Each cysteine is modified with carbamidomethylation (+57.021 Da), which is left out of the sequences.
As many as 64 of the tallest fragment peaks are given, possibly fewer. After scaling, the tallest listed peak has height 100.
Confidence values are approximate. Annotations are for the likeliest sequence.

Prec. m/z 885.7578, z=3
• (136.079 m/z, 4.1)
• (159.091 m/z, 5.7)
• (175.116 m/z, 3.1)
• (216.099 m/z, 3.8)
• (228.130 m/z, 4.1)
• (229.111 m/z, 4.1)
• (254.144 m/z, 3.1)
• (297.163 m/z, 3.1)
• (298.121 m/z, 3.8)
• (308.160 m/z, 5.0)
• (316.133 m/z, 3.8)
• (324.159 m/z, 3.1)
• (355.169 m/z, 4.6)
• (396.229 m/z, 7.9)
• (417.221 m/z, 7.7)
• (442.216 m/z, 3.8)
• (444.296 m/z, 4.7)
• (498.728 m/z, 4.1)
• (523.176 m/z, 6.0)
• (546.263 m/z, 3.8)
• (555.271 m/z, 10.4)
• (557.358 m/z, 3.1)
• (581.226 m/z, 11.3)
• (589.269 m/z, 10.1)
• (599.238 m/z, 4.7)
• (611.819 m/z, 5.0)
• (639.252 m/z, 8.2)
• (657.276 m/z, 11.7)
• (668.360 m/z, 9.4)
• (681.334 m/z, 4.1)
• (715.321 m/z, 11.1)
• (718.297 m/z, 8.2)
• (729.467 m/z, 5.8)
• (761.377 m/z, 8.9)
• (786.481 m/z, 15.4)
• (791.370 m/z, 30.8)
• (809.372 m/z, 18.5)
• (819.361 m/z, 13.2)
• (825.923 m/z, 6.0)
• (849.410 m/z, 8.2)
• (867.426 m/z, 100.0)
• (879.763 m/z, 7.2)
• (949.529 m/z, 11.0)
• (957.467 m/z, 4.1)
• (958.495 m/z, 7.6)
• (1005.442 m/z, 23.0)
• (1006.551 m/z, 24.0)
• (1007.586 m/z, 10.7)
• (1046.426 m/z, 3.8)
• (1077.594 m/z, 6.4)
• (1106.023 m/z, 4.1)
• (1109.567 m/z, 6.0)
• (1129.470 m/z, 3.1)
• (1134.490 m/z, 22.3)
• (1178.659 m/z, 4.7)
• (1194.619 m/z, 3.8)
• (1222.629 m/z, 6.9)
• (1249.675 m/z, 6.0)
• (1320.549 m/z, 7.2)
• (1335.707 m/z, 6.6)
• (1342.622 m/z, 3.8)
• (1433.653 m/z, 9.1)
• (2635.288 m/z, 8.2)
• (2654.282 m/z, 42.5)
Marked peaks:
ion	m/z
y1+	175.116
y3+	417.221
y5+	589.269
y6+	718.297
y7+	819.361
y8+	1005.442
y9+	1134.490
y10+	1320.549
y11+	1433.653
b10++	498.728
b11++	555.271
b12+	1222.629
b12++	611.819
b13+	1335.707
b13++	668.360
b15++	825.923
b11-H2O++	546.263
a12+	1194.619
parent-H2O+++	879.763
imm(W)	159.091
Call: DHGGVRDGTTLILWEWTEGDNQR
Estimated probability: 99%
Close rivals: none
PTMs: none | Theoretical neutral mass: 2654.2473 Da | Matched intensity: 28% | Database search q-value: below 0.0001 | Measured neutral mass: 2654.252 Da

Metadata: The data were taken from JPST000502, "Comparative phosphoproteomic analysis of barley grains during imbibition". Sample details: organism: Hordeum vulgare; strain: Golden Promise; material: embryo; extract: phosphopeptide enrichment (HAMMOC, titania). enzyme=trypsin. Source instrument: TripleTOF 5600.